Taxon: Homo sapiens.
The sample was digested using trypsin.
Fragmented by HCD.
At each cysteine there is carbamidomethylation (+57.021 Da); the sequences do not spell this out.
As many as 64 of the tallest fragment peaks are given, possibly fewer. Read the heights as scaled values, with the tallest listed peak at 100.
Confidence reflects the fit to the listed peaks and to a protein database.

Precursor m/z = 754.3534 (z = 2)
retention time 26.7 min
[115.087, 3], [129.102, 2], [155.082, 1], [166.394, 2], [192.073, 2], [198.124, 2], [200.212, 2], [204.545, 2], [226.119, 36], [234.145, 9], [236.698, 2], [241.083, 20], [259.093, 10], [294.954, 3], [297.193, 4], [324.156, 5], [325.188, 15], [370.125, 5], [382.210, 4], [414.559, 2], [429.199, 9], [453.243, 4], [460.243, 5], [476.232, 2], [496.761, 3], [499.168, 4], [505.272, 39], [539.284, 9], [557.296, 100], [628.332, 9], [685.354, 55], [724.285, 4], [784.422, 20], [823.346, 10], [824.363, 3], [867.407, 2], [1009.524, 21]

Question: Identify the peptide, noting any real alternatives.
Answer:
1. [-17.0265]-QEEEPQVGAPPESK (99%)

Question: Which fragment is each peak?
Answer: 234.145 -> y2 | 460.243 -> y4 | 557.296 -> y5 | 628.332 -> y6 | 685.354 -> y7 | 784.422 -> y8 | 505.272 -> y10^2 | 241.083 -> b2 | 370.125 -> b3 | 499.168 -> b4 | 724.285 -> b6 | 823.346 -> b7 | 129.102 -> y1-H2O | 539.284 -> y5-H2O | 496.761 -> y10-NH3^2 | 198.124 -> PQ-CO internal | 226.119 -> PQ internal | 259.093 -> EE internal | 324.156 -> PPE internal | 325.188 -> PQV internal | 382.210 -> PQVG internal

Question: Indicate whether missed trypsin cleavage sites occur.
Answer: Zero missed sites.

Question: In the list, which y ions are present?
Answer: y2, y4, y5, y6, y7, y8 and y10.

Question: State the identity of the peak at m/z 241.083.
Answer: mz=241.083; ion=b2; description=the first 2 residues (QE), charge 1+